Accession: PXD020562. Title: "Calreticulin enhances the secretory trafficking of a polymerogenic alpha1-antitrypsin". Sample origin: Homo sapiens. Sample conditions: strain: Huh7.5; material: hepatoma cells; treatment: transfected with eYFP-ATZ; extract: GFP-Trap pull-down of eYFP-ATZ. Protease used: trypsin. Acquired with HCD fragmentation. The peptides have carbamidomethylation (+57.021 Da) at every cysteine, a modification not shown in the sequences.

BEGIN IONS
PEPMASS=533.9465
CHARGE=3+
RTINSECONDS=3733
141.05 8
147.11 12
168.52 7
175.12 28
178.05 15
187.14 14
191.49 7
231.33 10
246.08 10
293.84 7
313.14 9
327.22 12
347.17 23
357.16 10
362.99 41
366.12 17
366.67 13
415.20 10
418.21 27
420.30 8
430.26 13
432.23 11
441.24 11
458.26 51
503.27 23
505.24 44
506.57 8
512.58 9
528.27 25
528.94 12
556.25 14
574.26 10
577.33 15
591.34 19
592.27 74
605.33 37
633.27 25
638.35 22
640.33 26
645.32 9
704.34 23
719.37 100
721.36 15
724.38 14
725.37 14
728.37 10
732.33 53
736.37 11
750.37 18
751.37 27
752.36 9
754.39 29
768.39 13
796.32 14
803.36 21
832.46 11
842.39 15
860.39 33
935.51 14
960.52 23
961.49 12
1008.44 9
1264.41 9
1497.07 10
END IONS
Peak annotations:
y1 +K 147.11
y3 +CK(cr) 503.27
y4 +H 640.33
y5 +Q 768.39
y6^2+ +I 441.24
b3 +RLG 327.22
b4 +M 458.26
b5 +F 605.33
b6 +N 719.37
b7 +I 832.46
b8 +Q 960.52
y5-NH3 751.37
a4 430.26
a5 577.33
precursor-NH3^3+ 528.27
Match: RLGMFNIQHCK(cr)K
Certainty: leaning, 80%
Also possible: RLGMFNIQHCKK(cr) (doubtful, 10%)
These differ only in where the modification sits.
Protein match: Alpha-1-antitrypsin (SERPINA1, P01009); Residues: 247-258; Species: Homo sapiens